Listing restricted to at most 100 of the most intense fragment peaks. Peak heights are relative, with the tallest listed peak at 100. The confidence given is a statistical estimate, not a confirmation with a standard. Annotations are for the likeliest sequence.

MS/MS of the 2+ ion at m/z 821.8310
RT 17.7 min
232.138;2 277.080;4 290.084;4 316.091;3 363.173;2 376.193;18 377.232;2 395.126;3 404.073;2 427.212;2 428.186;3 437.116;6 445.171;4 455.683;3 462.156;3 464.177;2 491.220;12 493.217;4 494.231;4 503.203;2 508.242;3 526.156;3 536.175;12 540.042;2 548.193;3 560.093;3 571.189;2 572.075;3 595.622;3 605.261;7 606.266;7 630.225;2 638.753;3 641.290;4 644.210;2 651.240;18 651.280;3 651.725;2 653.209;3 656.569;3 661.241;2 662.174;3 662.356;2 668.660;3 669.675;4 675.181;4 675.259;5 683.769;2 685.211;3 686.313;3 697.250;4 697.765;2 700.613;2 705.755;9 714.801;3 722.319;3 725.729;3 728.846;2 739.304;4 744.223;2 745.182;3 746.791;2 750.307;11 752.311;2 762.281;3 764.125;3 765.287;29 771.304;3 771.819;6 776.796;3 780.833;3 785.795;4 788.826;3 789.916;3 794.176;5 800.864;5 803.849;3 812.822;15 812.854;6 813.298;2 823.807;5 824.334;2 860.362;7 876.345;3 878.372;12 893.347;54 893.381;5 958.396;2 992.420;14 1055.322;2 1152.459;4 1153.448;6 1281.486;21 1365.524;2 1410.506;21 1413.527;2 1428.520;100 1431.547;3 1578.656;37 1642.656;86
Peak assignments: 232.138 is y2 +GR, 376.193 is y4 +GS, 605.261 is y6 +ND, 765.287 is y7 +C[Carbamidomethyl], 893.347 is y8 +Q, 992.420 is y9 +V, 1281.486 is y11 +EC[Carbamidomethyl], 1428.520 is y12 +M[Oxidation], 771.304 is y13²⁺ +I, 491.220 is b4, 651.240 is b5 +C[Carbamidomethyl], 750.307 is b6 +V, 878.372 is b7 +Q, 1152.459 is b9 +C[Carbamidomethyl]N, 1410.506 is y12-H2O, 705.755 is y12-H2O²⁺, 739.304 is y13-CH4SO²⁺, 686.313 is b6-CH4SO, 860.362 is b7-H2O, 722.319 is a6, 812.822 is prec-H2O²⁺, 1642.656 is prec, 437.116 is internal M[Oxidation]EC[Carbamidomethyl], 548.193 is internal C[Carbamidomethyl]VQC[Carbamidomethyl]
Shortlist: {"TIM[Oxidation]EC[Carbamidomethyl]VQC[Carbamidomethyl]NDGSGR": 0.99}
Elemental formula: C61H103N21O26S3; Monoisotopic mass: 1641.6545 Da; Precursor error: -4.3 ppm; Explained intensity: 62%; Cleavages seen: 11 of 13; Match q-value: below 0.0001; Stretches of unproven order: G11-S12, G13-R14

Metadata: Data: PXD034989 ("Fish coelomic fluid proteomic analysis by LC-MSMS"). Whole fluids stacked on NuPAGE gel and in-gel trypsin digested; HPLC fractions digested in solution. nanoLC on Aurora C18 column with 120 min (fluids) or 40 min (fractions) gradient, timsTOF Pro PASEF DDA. Protein digestion was performed with trypsin. The spectra were recorded on timsTOF Pro.